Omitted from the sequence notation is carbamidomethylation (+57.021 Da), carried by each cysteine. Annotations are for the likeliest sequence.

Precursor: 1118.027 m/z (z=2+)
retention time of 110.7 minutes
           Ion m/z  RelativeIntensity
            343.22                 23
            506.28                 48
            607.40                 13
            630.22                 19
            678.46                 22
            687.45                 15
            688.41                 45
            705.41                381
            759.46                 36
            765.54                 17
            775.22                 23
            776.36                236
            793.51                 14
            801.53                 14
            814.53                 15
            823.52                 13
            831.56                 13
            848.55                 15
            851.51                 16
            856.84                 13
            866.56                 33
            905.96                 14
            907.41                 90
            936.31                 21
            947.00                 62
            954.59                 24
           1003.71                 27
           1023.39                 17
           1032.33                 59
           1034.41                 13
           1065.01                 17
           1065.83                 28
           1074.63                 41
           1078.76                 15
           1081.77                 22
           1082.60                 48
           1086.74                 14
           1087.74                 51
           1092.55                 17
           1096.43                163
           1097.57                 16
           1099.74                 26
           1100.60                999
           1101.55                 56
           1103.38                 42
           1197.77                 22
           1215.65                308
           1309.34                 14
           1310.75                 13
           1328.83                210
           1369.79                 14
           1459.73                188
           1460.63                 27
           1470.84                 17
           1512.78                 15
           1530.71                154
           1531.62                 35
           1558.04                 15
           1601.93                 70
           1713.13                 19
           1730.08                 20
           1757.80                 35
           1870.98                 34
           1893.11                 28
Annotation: 607.40 y5, 678.46 y6 +A, 866.56 y8 +TS, 1100.60 y10 +PH, 1215.65 y11 +D, 1328.83 y12 +L, 1459.73 y13 +M, 1530.71 y14 +A, 1601.93 y15 +A, 1893.11 y17 +YQ, 947.00 y17²⁺, 1032.33 y19²⁺ +AV, 343.22 b3 +(+43.01)-EAV, 506.28 b4 +Y, 705.41 b6 +QA, 776.36 b7 +A, 907.41 b8 +M, 1757.80 b16, 1870.98 b17 +L, 1082.60 y10-H2O, 1512.78 y14-H2O, 688.41 b6-NH3, 759.46 b7-NH3, 1101.55 y10 isotope, 1460.63 y13 isotope, 1531.62 y14 isotope
Possible peptides:
1. (+43.01)-EAVYQAAMLDPHTSAELSMK (prob. 90%)
Modified residues: carbamylation on the N-terminus
Theoretical neutral mass: 2234.0348 Da
Intensity explained: 79%
Bond coverage: 14 of 19
Protein match: Alpha-galactosidase (melA, O34645)
Observed mass: 2234.039 Da

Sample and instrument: Sampled organism(s): Bacillus subtilis subsp. subtilis str. 168. The sample: strain: 168 trp+; material: cells; extract: Lys-C digest; method: LTQ Orbitrap Elite, CID. MS2 fragmentation method: CID. Fragment masses are of low resolution, good to about 0.5 m/z.